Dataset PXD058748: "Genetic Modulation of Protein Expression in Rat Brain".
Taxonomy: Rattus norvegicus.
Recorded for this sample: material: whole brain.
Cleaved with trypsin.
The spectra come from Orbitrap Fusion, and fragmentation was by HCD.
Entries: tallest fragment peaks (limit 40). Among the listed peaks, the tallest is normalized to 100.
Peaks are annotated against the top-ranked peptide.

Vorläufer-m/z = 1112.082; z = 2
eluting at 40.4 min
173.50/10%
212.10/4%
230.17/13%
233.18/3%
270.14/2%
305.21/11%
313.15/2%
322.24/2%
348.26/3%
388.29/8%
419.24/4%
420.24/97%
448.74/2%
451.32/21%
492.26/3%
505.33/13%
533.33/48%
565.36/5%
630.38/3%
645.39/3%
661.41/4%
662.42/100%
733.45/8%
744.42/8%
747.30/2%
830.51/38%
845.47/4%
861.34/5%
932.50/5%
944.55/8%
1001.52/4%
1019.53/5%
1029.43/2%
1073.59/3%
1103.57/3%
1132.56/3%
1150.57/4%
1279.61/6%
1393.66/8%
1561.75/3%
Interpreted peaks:
* 451.32 = y1 +K[+304.2071]
* 565.36 = y2 +N
* 662.42 = y3 +P
* 733.45 = y4 +A
* 830.51 = y5 +P
* 944.55 = y6 +N
* 1073.59 = y7 +E
* 420.24 = b1 +[+304.2071]-D
* 533.33 = b2 +I
* 630.38 = b3 +P
* 744.42 = b4 +N
* 845.47 = b5 +T
* 932.50 = b6 +S
* 1019.53 = b7 +S
* 1150.57 = b8 +M
* 1279.61 = b9 +E
* 1393.66 = b10 +N
* 1561.75 = b12 +PA
* 645.39 = y3-17
* 1001.52 = b7-18
* 1132.56 = b8-18
* 505.33 = a2
* 1103.57 = parent-17^2
* 212.10 = PN internal
* 313.15 = PNT internal
* 305.21 = whole tag
Proposed peptides:
1. [+304.2071]-DIPNTSSMENPAPNK[+304.2071] (99%)
Monoisotopic mass: 2222.1498 Da
Explained intensity: 87%
Bonds covered: 14 of 14
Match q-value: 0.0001
From protein: Adhesion G protein-coupled receptor B3 (Adgrb3, D4A831)
Residues: 1453-1467
Observed mass: 2222.149 Da